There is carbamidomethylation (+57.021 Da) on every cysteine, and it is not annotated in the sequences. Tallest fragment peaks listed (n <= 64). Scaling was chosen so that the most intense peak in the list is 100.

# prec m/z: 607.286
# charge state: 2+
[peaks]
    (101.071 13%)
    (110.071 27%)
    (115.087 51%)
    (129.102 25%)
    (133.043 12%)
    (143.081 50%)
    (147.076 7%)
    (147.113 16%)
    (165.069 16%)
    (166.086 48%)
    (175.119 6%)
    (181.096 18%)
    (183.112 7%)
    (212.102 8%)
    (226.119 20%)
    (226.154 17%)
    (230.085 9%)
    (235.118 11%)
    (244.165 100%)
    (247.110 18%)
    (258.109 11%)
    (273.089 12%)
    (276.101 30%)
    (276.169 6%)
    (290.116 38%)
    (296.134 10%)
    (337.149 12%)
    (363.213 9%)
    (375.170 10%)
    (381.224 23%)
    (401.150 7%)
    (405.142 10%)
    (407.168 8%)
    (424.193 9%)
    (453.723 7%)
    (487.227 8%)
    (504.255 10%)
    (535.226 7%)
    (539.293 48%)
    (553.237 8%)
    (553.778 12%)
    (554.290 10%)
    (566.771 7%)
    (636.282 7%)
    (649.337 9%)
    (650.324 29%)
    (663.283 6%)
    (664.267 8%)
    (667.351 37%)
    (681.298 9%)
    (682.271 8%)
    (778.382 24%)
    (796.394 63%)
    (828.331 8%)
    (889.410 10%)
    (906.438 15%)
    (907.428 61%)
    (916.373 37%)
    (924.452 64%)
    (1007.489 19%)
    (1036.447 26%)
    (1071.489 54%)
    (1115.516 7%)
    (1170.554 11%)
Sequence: [+43.0058]-VM[+15.9949]QEQGTHPK [0.75]; anything else [0.25]
Precursor neutral mass: 1212.557 Da
Identified fragments:
m/z 101.07: immonium Q
m/z 110.07: immonium H
m/z 115.09: a1
m/z 129.10: y1-H2O
m/z 143.08: b1
m/z 147.11: y1
m/z 226.12: b2-CH4SO
m/z 226.15: y2-H2O
m/z 235.12: int HP
m/z 244.17: y2
m/z 258.11: int QE
m/z 276.10: int M[+15.9949]Q
m/z 290.12: b2
m/z 296.13: int GTH
m/z 363.21: y3-H2O
m/z 381.22: y3
m/z 401.15: b3-NH3
m/z 405.14: int M[+15.9949]QE
m/z 424.19: int QGTH
m/z 453.72: y8-H2O²⁺
m/z 539.29: y5
m/z 649.34: y6-H2O
m/z 650.32: y6-NH3
m/z 667.35: y6
m/z 778.38: y7-H2O
m/z 796.39: y7
m/z 906.44: y8-H2O
m/z 907.43: y8-NH3
m/z 924.45: y8
m/z 1007.49: y9-CH4SO
m/z 1071.49: y9

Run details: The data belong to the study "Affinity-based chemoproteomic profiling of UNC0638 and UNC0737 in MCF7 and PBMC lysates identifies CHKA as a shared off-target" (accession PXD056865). The sample under study is from Homo sapiens. Affinity-based chemoproteomics was used to find protein targets of the G9a/GLP inhibitor UNC0638 and its inactive control UNC0737. A biotinylated UNC0638 analogue on streptavidin beads enriched binders from MCF7 or PBMC lysates pre-incubated with DMSO, UNC0638 or UNC0737 as competitors. Enzyme used for proteolysis: trypsin. The mass spectrometer was Q Exactive. The peak lists were processed by MaxQuant, which moves fragments of known charge to their 1+ m/z.